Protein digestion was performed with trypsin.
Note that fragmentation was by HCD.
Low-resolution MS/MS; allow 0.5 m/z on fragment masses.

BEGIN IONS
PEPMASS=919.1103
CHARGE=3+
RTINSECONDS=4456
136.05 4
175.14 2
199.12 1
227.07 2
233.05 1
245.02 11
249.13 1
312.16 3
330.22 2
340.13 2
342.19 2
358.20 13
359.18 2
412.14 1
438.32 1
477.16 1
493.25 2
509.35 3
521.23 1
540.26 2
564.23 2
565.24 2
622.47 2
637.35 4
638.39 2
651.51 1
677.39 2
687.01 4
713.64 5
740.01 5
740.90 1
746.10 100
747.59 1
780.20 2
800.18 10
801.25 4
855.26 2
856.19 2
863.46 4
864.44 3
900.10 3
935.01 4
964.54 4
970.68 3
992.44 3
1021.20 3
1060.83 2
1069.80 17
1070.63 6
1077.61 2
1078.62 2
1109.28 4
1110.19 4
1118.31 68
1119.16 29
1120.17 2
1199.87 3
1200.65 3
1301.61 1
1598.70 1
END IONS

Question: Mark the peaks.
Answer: 136.05 = imm(Y) | 245.02 = b2 | 340.13 = b3-H2O | 358.20 = b3 | 359.18 = b3+i | 564.23 = y5 | 565.24 = y9^2 | 713.64 = y20^3 | 746.10 = y21^3 | 800.18 = y14^2 or y22^3 | 863.46 = y7 | 935.01 = y17^2 | 970.68 = y18^2 | 992.44 = y8 | 1021.20 = y19^2 | 1069.80 = y20^2 | 1109.28 = y21-H2O^2 | 1118.31 = y21^2 | 1199.87 = y22^2

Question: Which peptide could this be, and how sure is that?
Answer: EDIYPPTAAAQPSLTAHEWLSGMNR
Certainty: 99%
Next best: nothing close

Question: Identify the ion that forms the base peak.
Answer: For m/z 746.10, the assignment is y21^3: the last 21 residues (PPTAAAQPSLTAHEWLSGMNR), charge 3+.

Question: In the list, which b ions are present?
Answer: b2 and b3.